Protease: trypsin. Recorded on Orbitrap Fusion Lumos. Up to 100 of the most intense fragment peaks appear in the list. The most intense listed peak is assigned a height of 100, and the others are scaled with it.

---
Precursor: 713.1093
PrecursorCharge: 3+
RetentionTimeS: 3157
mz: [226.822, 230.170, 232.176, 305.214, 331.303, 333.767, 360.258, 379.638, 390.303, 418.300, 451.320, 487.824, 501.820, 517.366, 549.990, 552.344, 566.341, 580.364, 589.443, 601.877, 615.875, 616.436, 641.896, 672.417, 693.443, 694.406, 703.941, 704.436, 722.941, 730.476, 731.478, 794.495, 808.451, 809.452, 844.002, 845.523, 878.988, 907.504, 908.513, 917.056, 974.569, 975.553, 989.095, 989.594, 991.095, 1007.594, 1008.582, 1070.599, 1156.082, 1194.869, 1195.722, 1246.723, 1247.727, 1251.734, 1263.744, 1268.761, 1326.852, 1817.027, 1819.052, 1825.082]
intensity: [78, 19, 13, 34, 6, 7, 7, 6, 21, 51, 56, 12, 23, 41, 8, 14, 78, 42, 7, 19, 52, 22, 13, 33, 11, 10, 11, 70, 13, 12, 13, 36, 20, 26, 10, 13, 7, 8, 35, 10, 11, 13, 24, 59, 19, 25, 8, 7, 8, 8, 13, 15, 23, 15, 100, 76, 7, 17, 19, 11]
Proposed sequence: [TMTpro]-K[TMTpro]AGHEVITIEK[TMTpro], probability 99%
Modifications: a TMTpro tag on the N-terminus, a TMTpro tag on K1 and a TMTpro tag on K11 | Mass error: -1.3 ppm | Explained intensity: 27% | Bonds covered: 7 of 10 | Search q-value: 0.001
Ions assigned: 305.214 -> intact tag | 451.320 -> y1 | 501.820 -> b4 2+ | 566.341 -> b5 2+ | 580.364 -> y2 | 615.875 -> b6 2+ | 672.417 -> b7 2+ | 693.443 -> y3 | 722.941 -> b8 2+ | 794.495 -> y4 | 844.002 -> b10 2+
Probably co-isolated: [TMTpro]-LVVNNEK[TMTpro] [z=2] - 517.366 -> b2 | 616.436 -> b3 | 694.406 -> y3 | 730.476 -> b4 | 808.451 -> y4